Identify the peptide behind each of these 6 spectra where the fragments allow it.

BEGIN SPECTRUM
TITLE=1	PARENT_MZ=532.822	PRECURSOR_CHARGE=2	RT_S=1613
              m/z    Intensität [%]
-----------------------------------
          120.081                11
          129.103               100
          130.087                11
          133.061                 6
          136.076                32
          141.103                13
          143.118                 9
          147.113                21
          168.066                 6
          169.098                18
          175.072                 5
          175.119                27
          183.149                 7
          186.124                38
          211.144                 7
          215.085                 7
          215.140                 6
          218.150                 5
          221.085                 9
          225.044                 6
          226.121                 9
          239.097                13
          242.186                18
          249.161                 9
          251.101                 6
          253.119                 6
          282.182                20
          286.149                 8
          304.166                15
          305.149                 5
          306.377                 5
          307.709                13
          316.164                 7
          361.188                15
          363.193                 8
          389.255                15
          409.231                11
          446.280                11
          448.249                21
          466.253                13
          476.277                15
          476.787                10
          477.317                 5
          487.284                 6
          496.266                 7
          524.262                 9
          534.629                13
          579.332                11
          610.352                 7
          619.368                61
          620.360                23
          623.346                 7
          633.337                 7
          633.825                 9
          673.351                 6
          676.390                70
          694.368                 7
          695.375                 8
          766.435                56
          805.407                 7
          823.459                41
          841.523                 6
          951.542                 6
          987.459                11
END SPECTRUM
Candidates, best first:
#1 IKFPLPH(cam)R | 0.70
Assigned peaks: imm(F) 120.081 | y1 175.119 | b2 242.186 | b3 389.255 | y3 466.253 | y7^2+ 476.277 | y4 579.332 | y5 676.390 | y6 823.459 | y7 951.542

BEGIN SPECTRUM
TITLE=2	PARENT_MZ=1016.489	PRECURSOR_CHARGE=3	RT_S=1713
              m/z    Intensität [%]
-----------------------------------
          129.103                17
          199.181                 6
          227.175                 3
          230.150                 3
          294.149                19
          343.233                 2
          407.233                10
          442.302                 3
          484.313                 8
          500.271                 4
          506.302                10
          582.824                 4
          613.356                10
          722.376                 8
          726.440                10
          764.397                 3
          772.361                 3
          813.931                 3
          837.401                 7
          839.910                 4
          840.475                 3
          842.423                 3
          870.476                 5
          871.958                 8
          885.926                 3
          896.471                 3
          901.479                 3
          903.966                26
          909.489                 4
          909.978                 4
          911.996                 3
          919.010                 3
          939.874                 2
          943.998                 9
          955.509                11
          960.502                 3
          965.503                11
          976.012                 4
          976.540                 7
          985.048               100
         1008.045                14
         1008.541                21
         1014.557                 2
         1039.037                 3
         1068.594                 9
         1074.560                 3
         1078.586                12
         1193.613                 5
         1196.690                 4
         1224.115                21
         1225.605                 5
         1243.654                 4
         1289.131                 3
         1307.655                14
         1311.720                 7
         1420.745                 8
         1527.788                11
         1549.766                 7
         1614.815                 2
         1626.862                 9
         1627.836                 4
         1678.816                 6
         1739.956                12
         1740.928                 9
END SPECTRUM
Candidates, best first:
#1 (cam)-AQDTQPSDATSAPGAEGLEPPAAREPALSR | 0.25
#2 AQD(cam)TQPSDATSAPGAEGLEPPAAREPALSR | 0.10
Assigned peaks (top candidate): y11^2+ 582.824 | y18^2+ 909.489 | y21^2+ 1039.037 | y22^2+ 1074.560 | y25^2+ 1224.115

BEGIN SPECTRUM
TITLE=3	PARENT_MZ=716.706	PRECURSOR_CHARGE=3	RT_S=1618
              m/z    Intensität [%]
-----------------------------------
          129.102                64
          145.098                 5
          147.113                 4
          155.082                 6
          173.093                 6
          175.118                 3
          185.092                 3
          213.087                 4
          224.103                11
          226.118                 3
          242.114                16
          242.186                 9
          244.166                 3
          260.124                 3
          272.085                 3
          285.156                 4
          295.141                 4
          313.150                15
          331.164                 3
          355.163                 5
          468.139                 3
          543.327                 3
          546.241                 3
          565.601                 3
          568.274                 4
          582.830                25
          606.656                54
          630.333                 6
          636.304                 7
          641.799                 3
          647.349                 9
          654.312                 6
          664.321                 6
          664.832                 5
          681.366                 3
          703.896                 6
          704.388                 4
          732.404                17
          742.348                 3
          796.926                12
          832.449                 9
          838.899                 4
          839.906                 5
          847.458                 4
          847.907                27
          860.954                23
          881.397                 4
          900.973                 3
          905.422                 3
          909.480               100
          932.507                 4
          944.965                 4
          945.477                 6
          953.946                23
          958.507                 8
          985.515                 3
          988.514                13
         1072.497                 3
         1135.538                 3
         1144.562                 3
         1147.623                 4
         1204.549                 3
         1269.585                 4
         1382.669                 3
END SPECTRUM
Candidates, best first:
#1 ATSAPGAEGLEPPAAREPALSR | 0.99
Modified residues: none; Matched intensity: 48%; Source protein: Cyclic GMP-AMP synthase (CGAS, Q8N884); Organism: Homo sapiens
Assigned peaks: a2 145.098 | b2-H2O 155.082 | b2 173.093 | y1 175.118 | internal-APG 226.118 | b3-H2O 242.114 | b3 260.124 | b4-H2O 313.150 | b4 331.164 | internal-PGAE 355.163 | y5 543.327 | y11^2+ 582.830 | y19^3+ 630.333 | y12^2+ 647.349 | y13^2+ 703.896 | y14^2+ 732.404 | b9 742.348 | y15^2+ 796.926 | y16^2+ 832.449 | y17^2+ 860.954 | y18-NH3^2+ 900.973 | y18^2+ 909.480 | y20^2+ 988.514 | y11-NH3 1147.623

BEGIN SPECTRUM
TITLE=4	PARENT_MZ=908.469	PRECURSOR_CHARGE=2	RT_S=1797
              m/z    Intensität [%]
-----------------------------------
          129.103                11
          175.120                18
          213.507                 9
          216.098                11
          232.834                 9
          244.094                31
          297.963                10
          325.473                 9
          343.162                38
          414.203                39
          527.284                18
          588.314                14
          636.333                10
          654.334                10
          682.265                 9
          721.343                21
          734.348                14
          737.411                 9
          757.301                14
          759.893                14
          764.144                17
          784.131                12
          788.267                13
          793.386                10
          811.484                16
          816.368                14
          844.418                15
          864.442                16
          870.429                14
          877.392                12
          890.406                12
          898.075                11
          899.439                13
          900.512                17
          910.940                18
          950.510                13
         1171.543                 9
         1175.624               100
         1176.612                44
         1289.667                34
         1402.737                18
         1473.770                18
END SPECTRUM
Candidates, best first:
#1 NQ(deam)VALNPQNTVFDAKR | 0.50
#2 N(deam)QVALNPQNTVFDAKR | 0.40
Source protein: Heat shock 70 kDa protein 1A (HSPA1A, P0DMV8); Organism: Homo sapiens
Assigned peaks (top candidate): y1 175.120 | a2 216.098 | b2 244.094 | b3 343.162 | b4 414.203 | b5 527.284 | y10^2+ 588.314 | y11-H2O^2+ 636.333 | y8 950.510 | y10 1175.624 | y11 1289.667 | y12 1402.737

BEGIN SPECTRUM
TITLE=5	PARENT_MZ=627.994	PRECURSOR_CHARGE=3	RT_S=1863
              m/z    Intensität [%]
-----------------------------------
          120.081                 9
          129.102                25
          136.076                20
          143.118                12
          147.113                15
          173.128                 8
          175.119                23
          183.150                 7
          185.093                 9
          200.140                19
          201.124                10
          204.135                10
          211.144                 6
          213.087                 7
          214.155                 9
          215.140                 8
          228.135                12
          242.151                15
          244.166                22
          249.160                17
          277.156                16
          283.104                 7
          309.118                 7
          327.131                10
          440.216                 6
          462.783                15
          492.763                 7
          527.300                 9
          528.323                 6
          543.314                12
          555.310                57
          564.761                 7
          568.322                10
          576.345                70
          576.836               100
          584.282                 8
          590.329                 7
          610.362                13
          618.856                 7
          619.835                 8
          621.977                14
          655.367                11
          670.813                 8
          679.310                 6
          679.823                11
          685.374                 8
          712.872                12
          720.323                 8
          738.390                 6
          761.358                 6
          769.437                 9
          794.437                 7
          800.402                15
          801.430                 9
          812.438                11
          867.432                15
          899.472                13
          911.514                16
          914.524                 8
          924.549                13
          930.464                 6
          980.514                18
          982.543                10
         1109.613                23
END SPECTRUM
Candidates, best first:
#1 ETNLDSLPLVDTH(cam)SKR | 0.20
#2 ETNLDSLPLVDTHSK(cam)R | 0.20
Assigned peaks (top candidate): y1 175.119 | b2-H2O 213.087 | b3-H2O 327.131 | b4-H2O 440.216 | y9^2+ 555.310 | y11^2+ 655.367 | y5 685.374 | y12^2+ 712.872 | y6 800.402 | y7 899.472 | y9 1109.613

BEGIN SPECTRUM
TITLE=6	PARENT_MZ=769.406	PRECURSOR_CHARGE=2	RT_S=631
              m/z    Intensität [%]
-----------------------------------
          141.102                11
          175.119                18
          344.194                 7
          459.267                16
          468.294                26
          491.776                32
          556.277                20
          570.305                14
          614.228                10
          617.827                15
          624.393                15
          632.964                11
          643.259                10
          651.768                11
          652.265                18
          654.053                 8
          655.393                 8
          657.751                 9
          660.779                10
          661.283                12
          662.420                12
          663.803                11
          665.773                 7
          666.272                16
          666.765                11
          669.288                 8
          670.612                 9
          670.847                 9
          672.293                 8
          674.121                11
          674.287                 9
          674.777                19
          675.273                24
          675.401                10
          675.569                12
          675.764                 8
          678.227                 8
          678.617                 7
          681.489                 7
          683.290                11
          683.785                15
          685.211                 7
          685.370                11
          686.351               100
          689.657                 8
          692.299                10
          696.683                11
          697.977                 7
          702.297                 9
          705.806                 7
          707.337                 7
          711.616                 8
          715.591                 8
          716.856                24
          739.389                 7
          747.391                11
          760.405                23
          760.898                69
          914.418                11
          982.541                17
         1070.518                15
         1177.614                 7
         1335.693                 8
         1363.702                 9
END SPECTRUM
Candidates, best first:
#1 K(cam)SAPDTQERPPVR | 0.30
Assigned peaks: y1 175.119 | b3 344.194 | y4 468.294 | y8^2+ 491.776 | b5 556.277 | y5 624.393 | precursor-H2O^2+ 760.405 | precursor-NH3^2+ 760.898 | b8 914.418 | y8 982.541 | b9 1070.518 | y10-NH3 1177.614 | b12 1363.702

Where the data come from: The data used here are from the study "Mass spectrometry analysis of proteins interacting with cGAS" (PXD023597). This one is from Homo sapiens. Sample details: strain: HEK293A; material: cell lysate immunoprecipitate; extract: S-protein agarose pull-down, SDS-PAGE gel slices, trypsin digest. Digested with trypsin. Instrument: LTQ Orbitrap Elite, HCD.